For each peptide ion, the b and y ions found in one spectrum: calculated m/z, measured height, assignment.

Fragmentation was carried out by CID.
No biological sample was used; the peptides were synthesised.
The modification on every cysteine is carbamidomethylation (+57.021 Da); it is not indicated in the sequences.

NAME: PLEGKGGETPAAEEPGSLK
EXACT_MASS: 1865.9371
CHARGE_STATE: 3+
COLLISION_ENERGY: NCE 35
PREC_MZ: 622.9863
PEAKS
[499.761, 100] [y10^2],[828.907, 67] [y17^2],[869.436, 47] [b9],[830.425, 39] [y8],[501.303, 32] [y5],
[759.388, 28] [y7],[519.267, 24] [b11^2],[998.515, 20] [y10],[683.828, 19] [b14^2],[554.785, 18] [b12^2],
[885.449, 16] [y18^2],[901.463, 16] [y9],[550.285, 9] [y11^2],[764.386, 9] [y16^2],[435.222, 8] [b9^2],
[630.346, 8] [y6],[768.389, 7] [b8],[211.144, 6] [b2],[340.187, 5] [b3],[483.748, 5] [b10^2],
[1037.526, 3] [b11],[525.303, 2] [b5],[415.716, 2] [y8^2],[1099.563, 2] [y11],[404.250, 2] [y4],
[397.208, 1] [b4],[671.828, 1] [y14^2],[251.155, 1] [y5^2],[260.197, 1] [y2],[1342.649, 1] [y14],
[1108.563, 1] [b12],[582.325, 1] [b6],[732.354, 1] [b15^2],[966.489, 1] [b10],[735.875, 1] [y15^2],
[451.235, 1] [y9^2],[1366.649, 1] [b14],[315.676, 1] [y6^2],[347.229, 1] [y3],[384.698, 1] [b8^2],
[643.317, 1] [y13^2],[639.346, 1] [b7],[1237.606, 1] [b13],[202.629, 1] [y4^2],[1228.606, 1] [y12]

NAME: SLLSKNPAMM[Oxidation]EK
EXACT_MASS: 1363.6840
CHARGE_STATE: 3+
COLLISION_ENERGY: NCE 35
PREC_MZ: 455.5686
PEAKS
[582.791, 100] [y10^2],[526.249, 16] [y9^2],[201.123, 9] [b2],[554.231, 2] [y4],[314.207, 2] [b3],
[406.237, 2] [b8^2],[482.733, 2] [y8^2],[361.664, 2] [y6^2],[370.719, 1] [b7^2],[401.239, 1] [b4],
[643.377, 1] [b6],[625.268, 1] [y5],[418.686, 1] [y7^2],[836.364, 1] [y7],[529.334, 1] [b5],
[722.321, 1] [y6],[609.797, 1] [b11^2],[277.619, 1] [y4^2],[639.333, 1] [y11^2],[322.192, 1] [b6^2],
[313.138, 1] [y5^2],[423.191, 1] [y3],[276.155, 1] [y2],[471.758, 1] [b9^2],[147.113, 1] [y1],
[265.171, 1] [b5^2],[740.430, 1] [b7],[212.099, 1] [y3^2],[964.459, 1] [y8],[811.467, 1] [b8]

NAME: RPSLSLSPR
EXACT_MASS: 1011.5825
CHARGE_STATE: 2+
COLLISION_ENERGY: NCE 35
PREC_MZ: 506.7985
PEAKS
[856.489, 100] [y8],[741.425, 65] [b7],[428.748, 28] [y8^2],[654.393, 22] [b6],[759.436, 22] [y7],
[472.288, 19] [y4],[672.404, 17] [y6],[838.478, 17] [b8],[454.277, 16] [b4],[559.320, 15] [y5],
[175.119, 15] [y1],[272.172, 11] [y2],[541.309, 11] [b5],[419.743, 9] [b8^2],[359.204, 8] [y3],
[254.161, 8] [b2],[341.193, 7] [b3],[371.216, 5] [b7^2],[327.700, 3] [b6^2],[280.164, 3] [y5^2],
[271.158, 2] [b5^2],[380.222, 2] [y7^2]

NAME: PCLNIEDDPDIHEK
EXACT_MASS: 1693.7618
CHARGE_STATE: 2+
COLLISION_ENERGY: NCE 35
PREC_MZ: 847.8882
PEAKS
[738.378, 100] [y6],[957.398, 60] [b8],[1097.475, 42] [y9],[526.298, 23] [y4],[1169.478, 21] [b10],
[968.432, 20] [y8],[774.835, 20] [b13^2],[1324.602, 18] [y11],[598.302, 17] [b5],[1437.686, 15] [y12],
[1210.559, 12] [y10],[485.218, 12] [b4],[413.214, 11] [y3],[1282.562, 10] [b11],[371.175, 8] [b3],
[727.344, 8] [b6],[710.314, 8] [b12^2],[258.091, 8] [b2],[1419.621, 7] [b12],[799.362, 7] [y13^2],
[853.405, 4] [y7],[719.346, 3] [y12^2],[641.325, 2] [y5],[276.155, 2] [y2],[1548.663, 1] [b13],
[1597.716, 1] [y13],[549.241, 1] [y9^2],[427.206, 1] [y7^2],[1054.451, 1] [b9]

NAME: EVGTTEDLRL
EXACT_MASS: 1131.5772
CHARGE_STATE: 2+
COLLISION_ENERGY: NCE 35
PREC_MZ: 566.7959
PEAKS
[746.404, 100] [y6],[645.357, 63] [y5],[452.740, 58] [y8^2],[904.473, 54] [y8],[516.314, 47] [y4],
[288.203, 45] [y2],[501.249, 43] [b9^2],[401.287, 34] [y3],[229.118, 14] [b2],[502.275, 13] [y9^2],
[387.187, 9] [b4],[424.230, 8] [y7^2],[732.305, 8] [b7],[488.235, 7] [b5],[847.452, 6] [y7],
[373.706, 5] [y6^2],[617.278, 4] [b6],[323.182, 4] [y5^2],[845.389, 3] [b8],[1001.490, 3] [b9],
[286.140, 2] [b3],[1003.542, 1] [y9]

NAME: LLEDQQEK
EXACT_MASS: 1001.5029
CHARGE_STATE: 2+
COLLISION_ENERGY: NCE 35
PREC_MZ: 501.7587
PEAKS
[776.342, 100] [y6],[227.175, 24] [b2],[647.299, 21] [y5],[445.217, 6] [y7^2],[889.426, 6] [y7],
[532.273, 5] [y4],[356.218, 5] [b3],[471.245, 4] [b4],[856.405, 3] [b7],[404.214, 2] [y3],
[388.675, 2] [y6^2],[276.155, 2] [y2],[727.362, 1] [b6],[599.304, 1] [b5],[147.113, 1] [y1],
[266.640, 1] [y4^2]

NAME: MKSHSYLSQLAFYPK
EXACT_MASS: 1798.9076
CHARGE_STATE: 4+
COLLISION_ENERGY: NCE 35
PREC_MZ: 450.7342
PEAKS
[588.298, 100] [b10^2],[554.297, 81] [y4],[531.755, 63] [b9^2],[625.334, 43] [y5],[623.816, 17] [b11^2],
[407.229, 10] [y3],[313.171, 9] [y5^2],[369.713, 9] [y6^2],[277.652, 6] [y4^2],[738.419, 6] [y6],
[467.726, 6] [b8^2],[465.236, 3] [b12^3],[615.332, 3] [y10^2],[697.350, 2] [b12^2],[244.166, 2] [y2],
[424.210, 1] [b7^2],[514.265, 1] [y13^3],[556.963, 1] [y14^3],[191.093, 1] [b5^3],[477.258, 1] [y8^2],
[204.118, 1] [y3^2],[283.143, 1] [b7^3],[147.113, 1] [y1],[312.153, 1] [b8^3],[551.941, 1] [b14^3],
[571.266, 1] [b5],[245.448, 1] [b6^3],[658.848, 1] [y11^2],[484.234, 1] [b4],[286.136, 1] [b5^2],
[778.882, 1] [b13^2],[367.668, 1] [b6^2],[485.254, 1] [y12^3],[260.143, 1] [b2],[347.175, 1] [b3],
[727.377, 1] [y12^2],[130.575, 1] [b2^2],[770.893, 1] [y13^2],[847.413, 1] [b7],[734.329, 1] [b6],
[934.445, 1] [b8],[162.083, 1] [b4^3],[1066.593, 1] [y9],[953.509, 1] [y8],[866.477, 1] [y7],
[1062.504, 1] [b9]

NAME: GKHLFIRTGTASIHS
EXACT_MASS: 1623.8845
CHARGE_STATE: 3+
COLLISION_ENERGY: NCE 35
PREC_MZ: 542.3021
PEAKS
[720.391, 100] [y13^2],[651.862, 32] [y12^2],[595.320, 30] [y11^2],[691.899, 23] [b13^2],[514.262, 20] [y5],
[635.357, 11] [b12^2],[186.124, 9] [b2],[521.786, 9] [y10^2],[436.267, 8] [b4],[243.109, 6] [y2],
[505.798, 6] [b9^2],[465.244, 5] [y9^2],[443.225, 3] [y4],[323.183, 3] [b3],[696.419, 2] [b6],
[477.288, 2] [b8^2],[583.335, 2] [b5],[773.379, 2] [y8],[591.841, 2] [b11^2],[672.331, 2] [y7],
[356.193, 2] [y3],[760.428, 1] [b14^2],[556.322, 1] [b10^2],[1189.632, 1] [y11],[784.439, 1] [y14^2],
[615.310, 1] [y6],[929.480, 1] [y9],[1042.564, 1] [y10],[852.520, 1] [b7],[387.193, 1] [y8^2],
[1269.706, 1] [b12],[257.635, 1] [y5^2],[308.158, 1] [y6^2],[292.171, 1] [b5^2],[1302.716, 1] [y12],
[953.568, 1] [b8],[1010.589, 1] [b9],[222.116, 1] [y4^2]

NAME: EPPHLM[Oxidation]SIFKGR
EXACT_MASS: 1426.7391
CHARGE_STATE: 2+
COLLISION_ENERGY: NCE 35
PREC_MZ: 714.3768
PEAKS
[649.856, 100] [y11^2],[601.329, 43] [y10^2],[707.420, 24] [y6],[552.803, 6] [y9^2],[507.304, 6] [y4],
[854.455, 6] [y7],[1104.598, 5] [y9],[967.539, 4] [y8],[620.388, 4] [y5],[1201.651, 4] [y10],
[232.140, 3] [y2],[574.298, 3] [b5],[360.235, 3] [y3],[354.214, 2] [y6^2],[484.273, 2] [y8^2],
[627.321, 2] [b11^2],[1068.518, 2] [b9],[1253.635, 2] [b11],[1196.613, 1] [b10],[461.214, 1] [b4],
[461.229, 1] [b8^2],[808.366, 1] [b7],[598.810, 1] [b10^2],[921.450, 1] [b8],[227.103, 1] [b2],
[324.155, 1] [b3],[1298.704, 1] [y11],[721.334, 1] [b6],[361.171, 1] [b6^2]

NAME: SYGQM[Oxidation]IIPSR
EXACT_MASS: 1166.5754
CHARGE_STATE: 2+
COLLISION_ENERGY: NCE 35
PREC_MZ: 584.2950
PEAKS
[359.204, 100] [y3],[809.386, 54] [b7],[472.288, 16] [y4],[459.247, 9] [y8^2],[696.302, 9] [b6],
[917.487, 9] [y8],[732.407, 8] [y6],[540.779, 3] [y9^2],[436.183, 3] [b4],[251.103, 2] [b2],
[906.439, 2] [b8],[430.737, 2] [y7^2],[175.119, 1] [y1],[993.471, 1] [b9],[262.151, 1] [y2],
[860.466, 1] [y7],[366.707, 1] [y6^2],[308.124, 1] [b3],[293.190, 1] [y5^2]

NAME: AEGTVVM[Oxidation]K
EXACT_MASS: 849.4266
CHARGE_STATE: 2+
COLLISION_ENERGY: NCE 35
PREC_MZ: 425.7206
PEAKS
[650.354, 100] [y6],[201.087, 34] [b2],[393.217, 12] [y3],[492.285, 9] [y4],[704.328, 6] [b7],
[593.333, 4] [y5],[258.108, 4] [b3],[325.681, 3] [y6^2],[390.202, 3] [y7^2],[359.156, 3] [b4],
[294.148, 3] [y2],[147.113, 2] [y1],[458.225, 2] [b5],[557.293, 1] [b6]

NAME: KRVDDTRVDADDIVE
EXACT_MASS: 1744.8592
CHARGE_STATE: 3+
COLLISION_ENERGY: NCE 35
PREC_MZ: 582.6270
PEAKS
[799.910, 100] [b14^2],[750.376, 73] [b13^2],[693.834, 8] [b12^2],[247.129, 5] [y2],[543.289, 2] [b9^2],
[809.389, 2] [y14^2],[636.321, 1] [b11^2],[614.326, 1] [b5],[661.304, 1] [y6],[307.666, 1] [b5^2],
[499.299, 1] [b4],[436.241, 1] [b7^2],[485.775, 1] [b8^2],[516.254, 1] [y9^2],[358.190, 1] [b6^2],
[360.213, 1] [y3],[475.240, 1] [y4],[384.272, 1] [b3],[871.474, 1] [b7],[1132.548, 1] [y10],
[875.399, 1] [y8],[776.331, 1] [y7],[285.203, 1] [b2],[624.291, 1] [y11^2],[731.339, 1] [y13^2],
[715.373, 1] [b6],[250.153, 1] [b4^2],[1085.570, 1] [b9],[590.267, 1] [y5],[1247.575, 1] [y11],
[970.543, 1] [b8],[1156.607, 1] [b10],[1031.500, 1] [y9]

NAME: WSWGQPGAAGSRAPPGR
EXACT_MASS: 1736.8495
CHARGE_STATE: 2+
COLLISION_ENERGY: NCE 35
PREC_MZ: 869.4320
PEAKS
[426.246, 100] [y4],[1312.618, 86] [b13],[547.297, 67] [y12^2],[732.876, 61] [y15^2],[497.283, 55] [y5],
[1241.581, 54] [b12],[776.392, 41] [y16^2],[1093.586, 38] [y12],[1563.745, 37] [b16],[639.837, 32] [y14^2],
[611.326, 17] [y13^2],[645.278, 16] [b5],[797.438, 14] [y8],[782.376, 14] [b16^2],[517.219, 14] [b4],
[1278.666, 13] [y14],[329.193, 13] [y3],[740.416, 11] [y7],[753.865, 10] [b15^2],[705.339, 9] [b14^2],
[1221.645, 8] [y13],[941.426, 8] [b9],[274.119, 8] [b2],[996.533, 8] [y11],[939.512, 7] [y10],
[653.384, 7] [y6],[460.198, 6] [b3],[799.352, 6] [b7],[742.331, 5] [b6],[998.448, 4] [b10],
[656.813, 4] [b13^2],[470.260, 4] [y10^2],[621.294, 3] [b12^2],[1085.480, 3] [b11],[1506.724, 1] [b15],
[1551.777, 1] [y16],[1464.745, 1] [y15]

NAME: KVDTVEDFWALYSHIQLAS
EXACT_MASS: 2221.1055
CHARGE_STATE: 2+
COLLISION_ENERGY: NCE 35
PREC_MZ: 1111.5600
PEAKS
[1059.039, 100] [b18^2],[1023.520, 56] [b17^2],[966.978, 39] [b16^2],[1304.652, 26] [b11],[1467.715, 19] [b12],
[918.468, 16] [y8],[787.383, 16] [b7],[1435.737, 14] [y12],[1191.568, 14] [b10],[1031.552, 14] [y9],
[1288.668, 12] [y11],[1804.891, 12] [b15],[934.452, 10] [b8],[755.405, 10] [y7],[902.949, 7] [b15^2],
[1550.764, 7] [y13],[1120.531, 7] [b9],[846.407, 7] [b14^2],[1679.806, 6] [y14],[1554.747, 5] [b13],
[668.373, 5] [y6],[1691.806, 5] [b14],[672.356, 4] [b6],[1879.922, 4] [y16],[1102.589, 4] [y10],
[543.314, 3] [b5],[1047.513, 2] [y18^2],[1778.875, 2] [y15],[1994.949, 2] [y17],[343.198, 2] [b3],
[418.230, 1] [y4],[531.314, 1] [y5],[734.361, 1] [b12^2],[777.877, 1] [b13^2],[840.407, 1] [y14^2],
[444.245, 1] [b4],[940.465, 1] [y16^2],[516.280, 1] [y9^2],[596.288, 1] [b10^2],[1932.949, 1] [b16],
[718.372, 1] [y12^2]